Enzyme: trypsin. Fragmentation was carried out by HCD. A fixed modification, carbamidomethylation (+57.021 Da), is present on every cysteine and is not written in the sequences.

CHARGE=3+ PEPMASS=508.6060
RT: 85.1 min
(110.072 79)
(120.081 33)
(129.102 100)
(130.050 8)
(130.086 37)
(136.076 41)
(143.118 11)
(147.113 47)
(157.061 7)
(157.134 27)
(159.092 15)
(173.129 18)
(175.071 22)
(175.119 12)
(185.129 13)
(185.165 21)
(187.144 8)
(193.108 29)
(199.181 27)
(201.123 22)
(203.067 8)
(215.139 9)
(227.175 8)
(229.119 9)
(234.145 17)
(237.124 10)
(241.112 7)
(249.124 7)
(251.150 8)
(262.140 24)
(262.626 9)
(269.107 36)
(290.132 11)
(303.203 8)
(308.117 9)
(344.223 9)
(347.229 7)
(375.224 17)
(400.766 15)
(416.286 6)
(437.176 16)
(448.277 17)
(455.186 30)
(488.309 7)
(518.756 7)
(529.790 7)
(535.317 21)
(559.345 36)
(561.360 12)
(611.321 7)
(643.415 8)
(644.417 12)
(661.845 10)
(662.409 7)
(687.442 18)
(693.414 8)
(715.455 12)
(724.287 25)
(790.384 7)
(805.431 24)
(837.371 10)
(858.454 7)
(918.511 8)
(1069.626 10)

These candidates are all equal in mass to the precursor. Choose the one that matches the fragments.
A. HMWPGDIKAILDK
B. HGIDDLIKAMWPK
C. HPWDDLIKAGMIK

It is A, HMWPGDIKAILDK.

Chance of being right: 0.99
Marked peaks: imm(H) = 110.07, y(1)-H2O = 129.10, y(1)-NH3 = 130.09, y(1) = 147.11, internal AI-CO = 157.13, imm(W) = 159.09, internal AI = 185.13, internal IL-CO = 199.18, internal DI-CO = 201.12, internal IL = 227.18, internal DI = 229.12, a(2) = 241.11, y(2) = 262.14, b(2) = 269.11, y(6)(2+) = 344.22, y(3) = 375.22, y(7)(2+) = 400.77, b(3)-H2O = 437.18, b(3) = 455.19, y(4) = 488.31, b(9)(2+) = 518.76, y(10)(2+) = 535.32, y(5) = 559.35, y(6) = 687.44, b(6) = 724.29, b(7) = 837.37, y(10) = 1069.63